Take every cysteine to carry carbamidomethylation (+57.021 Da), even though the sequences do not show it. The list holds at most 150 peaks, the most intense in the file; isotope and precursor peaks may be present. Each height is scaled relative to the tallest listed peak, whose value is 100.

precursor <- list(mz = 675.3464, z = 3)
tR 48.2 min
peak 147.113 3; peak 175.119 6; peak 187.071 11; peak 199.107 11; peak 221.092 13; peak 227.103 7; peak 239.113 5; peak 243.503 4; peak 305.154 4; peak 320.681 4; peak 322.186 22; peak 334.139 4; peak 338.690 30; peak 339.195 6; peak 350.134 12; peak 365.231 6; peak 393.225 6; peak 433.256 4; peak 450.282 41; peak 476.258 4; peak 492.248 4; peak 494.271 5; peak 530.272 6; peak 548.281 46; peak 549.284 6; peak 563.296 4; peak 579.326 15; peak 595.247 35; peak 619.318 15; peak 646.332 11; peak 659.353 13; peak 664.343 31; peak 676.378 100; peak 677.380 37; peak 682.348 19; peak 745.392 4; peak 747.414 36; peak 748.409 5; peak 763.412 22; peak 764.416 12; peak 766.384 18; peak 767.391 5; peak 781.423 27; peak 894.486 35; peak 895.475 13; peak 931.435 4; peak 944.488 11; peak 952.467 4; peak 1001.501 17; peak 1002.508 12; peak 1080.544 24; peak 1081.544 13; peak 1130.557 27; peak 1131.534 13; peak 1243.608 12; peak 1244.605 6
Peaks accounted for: y_1+ +K at 147.113, y_3+ +FR at 450.282, y_4+ +E at 579.326, y_5++ +P at 338.690, y_6+ +A at 747.414, y_7+ +F at 894.486, y_9+ +GE at 1080.544, y_10+ +Y at 1243.608, b_4+ at 393.225, b_5+ +T at 494.271, b_7+ +ST at 682.348, b_8+ +V at 781.423, b_9+ +Y at 944.488, b_10+ +G at 1001.501, b_11+ +E at 1130.557, y_3-NH3+ at 433.256, y_5-NH3+ at 659.353, b_5-H2O+ at 476.258, b_6-H2O+ at 563.296, b_7-H2O+ at 664.343, b_8-H2O+ at 763.412, b_10-H2O++ at 492.248, a_4+ at 365.231, GE internal at 187.071, PE-CO internal at 199.107, YG internal at 221.092, PE internal at 227.103, HT internal at 239.113, GEF internal at 334.139, YGE internal at 350.134, PEFR internal at 530.272, b_8-H2O+ isotope at 764.416, b_10+ isotope at 1002.508, y_9+ isotope at 1081.544, y_10+ isotope at 1244.605
Possible peptides:
#1 VGVHTSTVYGEFAPEFRK: 99%
Mods: none
Formula: C93H138N24O27
Matched intensity: 59%
Source protein: Oxygen-dependent coproporphyrinogen-III oxidase (hemF, A0A1I7MYA0)
Location: 82-99
Neutral mass: 2023.017 Da

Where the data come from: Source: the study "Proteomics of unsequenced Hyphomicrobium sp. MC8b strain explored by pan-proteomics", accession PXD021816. Taxon: Hyphomicrobium sp. MC8b. Recorded for this sample: strain: MC8b; material: cells; medium: mineral minimal medium; time: exponential phase; genome: PRJEB40967. Proteins were proteolysed with trypsin. The mass spectrometer used for acquisition was Q Exactive HF.